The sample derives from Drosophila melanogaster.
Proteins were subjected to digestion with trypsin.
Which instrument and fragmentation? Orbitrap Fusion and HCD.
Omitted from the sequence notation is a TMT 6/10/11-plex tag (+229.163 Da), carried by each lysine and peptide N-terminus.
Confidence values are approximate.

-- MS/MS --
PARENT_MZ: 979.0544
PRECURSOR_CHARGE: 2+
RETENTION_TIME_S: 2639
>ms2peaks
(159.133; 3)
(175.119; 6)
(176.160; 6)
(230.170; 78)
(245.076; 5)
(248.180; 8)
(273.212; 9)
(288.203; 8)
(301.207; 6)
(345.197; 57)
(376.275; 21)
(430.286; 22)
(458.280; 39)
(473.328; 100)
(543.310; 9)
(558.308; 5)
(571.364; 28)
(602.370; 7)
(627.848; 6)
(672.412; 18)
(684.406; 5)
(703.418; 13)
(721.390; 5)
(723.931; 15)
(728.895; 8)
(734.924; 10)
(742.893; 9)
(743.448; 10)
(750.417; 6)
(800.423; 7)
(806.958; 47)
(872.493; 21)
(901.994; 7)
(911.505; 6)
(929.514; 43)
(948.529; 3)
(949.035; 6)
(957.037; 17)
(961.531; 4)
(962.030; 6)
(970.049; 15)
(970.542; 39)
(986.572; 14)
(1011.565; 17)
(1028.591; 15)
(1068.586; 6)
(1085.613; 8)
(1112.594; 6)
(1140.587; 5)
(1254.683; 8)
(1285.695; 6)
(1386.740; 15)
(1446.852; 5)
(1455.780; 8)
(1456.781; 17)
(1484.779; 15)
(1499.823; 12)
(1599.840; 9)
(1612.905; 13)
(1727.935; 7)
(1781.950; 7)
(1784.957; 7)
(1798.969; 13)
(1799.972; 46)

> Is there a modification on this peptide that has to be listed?
No reportable modification.

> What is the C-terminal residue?
Lysine, i.e. K.

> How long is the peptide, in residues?
13 residues long.

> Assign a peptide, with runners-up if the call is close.
DIITAERPETEPK
Certainty: near certain, 99%

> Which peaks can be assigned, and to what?
230.170 [cleaved tag]; 345.197 [b1]; 376.275 [y1]; 430.286 [a2]; 458.280 [b2]; 473.328 [y2]; 543.310 [y7^2]; 571.364 [b3]; 602.370 [y3]; 627.848 [b9^2]; 672.412 [b4]; 703.418 [y4]; 742.893 [b11^2]; 743.448 [b5]; 750.417 [y11^2]; 806.958 [y12^2]; 872.493 [b6]; 911.505 [y6-H2O]; 929.514 [y6]; 970.049 [prec-H2O^2]; 970.542 [prec-NH3^2]; 1011.565 [b7-NH3]; 1028.591 [b7]; 1068.586 [y7-NH3]; 1085.613 [y7]; 1254.683 [b9]; 1285.695 [y9]; 1386.740 [y10]; 1456.781 [a11]; 1484.779 [b11]; 1499.823 [y11]; 1612.905 [y12]

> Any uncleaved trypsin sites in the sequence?
Count: 0.